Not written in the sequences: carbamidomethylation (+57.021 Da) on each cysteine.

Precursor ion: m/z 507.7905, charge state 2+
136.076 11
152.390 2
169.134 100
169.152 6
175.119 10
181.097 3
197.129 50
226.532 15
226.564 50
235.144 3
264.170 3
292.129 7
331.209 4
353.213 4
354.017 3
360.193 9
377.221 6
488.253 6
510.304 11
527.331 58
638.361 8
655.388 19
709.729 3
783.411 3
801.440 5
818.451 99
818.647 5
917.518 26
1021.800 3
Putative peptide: PVYQPVGVR (99%)
Theoretical neutral mass: 1013.5658 Da; Precursor error: +0.6 ppm; Explained intensity: 79%; Cleavages seen: 6 of 8; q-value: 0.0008; Termini: one end was not made by the enzyme; Residues the ladder does not order: P5-V6, G7-V8
Fragment ions: 175.119 y1 +R | 331.209 y3 +GV | 527.331 y5 +PV | 264.170 y5 2+ | 655.388 y6 +Q | 818.451 y7 +Y | 917.518 y8 +V | 197.129 b2 +PV | 360.193 b3 +Y | 488.253 b4 +Q | 510.304 y5-NH3 | 638.361 y6-NH3 | 169.134 a2 | 292.129 int. YQ | 136.076 immonium Y

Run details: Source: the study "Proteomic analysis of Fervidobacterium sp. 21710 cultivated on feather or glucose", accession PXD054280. Conditions of this sample: organism: Fervidobacterium sp; strain: DSM 21710; genome: CP126500. The sample was digested using trypsin. Acquired on Orbitrap Exploris 480.